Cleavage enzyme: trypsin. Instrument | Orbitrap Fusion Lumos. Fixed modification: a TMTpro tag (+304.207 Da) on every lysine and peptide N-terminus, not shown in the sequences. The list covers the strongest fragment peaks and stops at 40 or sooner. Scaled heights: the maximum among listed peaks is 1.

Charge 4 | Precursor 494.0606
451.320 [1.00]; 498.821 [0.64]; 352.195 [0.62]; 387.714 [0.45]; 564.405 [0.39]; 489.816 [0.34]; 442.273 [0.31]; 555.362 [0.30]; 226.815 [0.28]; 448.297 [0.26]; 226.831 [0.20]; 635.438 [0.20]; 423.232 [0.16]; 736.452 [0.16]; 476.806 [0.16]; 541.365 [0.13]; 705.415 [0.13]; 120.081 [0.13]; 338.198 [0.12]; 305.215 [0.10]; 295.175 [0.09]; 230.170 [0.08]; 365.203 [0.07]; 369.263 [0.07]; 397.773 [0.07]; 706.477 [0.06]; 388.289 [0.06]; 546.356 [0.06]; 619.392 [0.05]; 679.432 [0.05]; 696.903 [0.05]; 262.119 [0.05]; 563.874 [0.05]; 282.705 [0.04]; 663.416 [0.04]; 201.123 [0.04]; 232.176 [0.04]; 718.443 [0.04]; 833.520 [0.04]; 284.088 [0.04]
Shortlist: {"KGTTLQGDLK": "99%"}
Modified residues: only the fixed ones | Theoretical neutral mass: 1972.2139 Da | Precursor error: -0.3 ppm | Cleavages seen: 9 of 9 | Precursor neutral mass: 1972.213 Da
Explained peaks:
* 451.320 = y1+
* 564.405 = y2+
* 282.705 = y2++
* 679.432 = y3+
* 736.452 = y4+
* 369.263 = b1++
* 397.773 = b2++
* 448.297 = b3++
* 498.821 = b4++
* 555.362 = b5++
* 619.392 = b6++
* 705.415 = b8++
* 718.443 = y4-H2O+
* 489.816 = b4-H2O++
* 546.356 = b5-H2O++
* 696.903 = b8-NH3++
* 305.215 = cleaved tag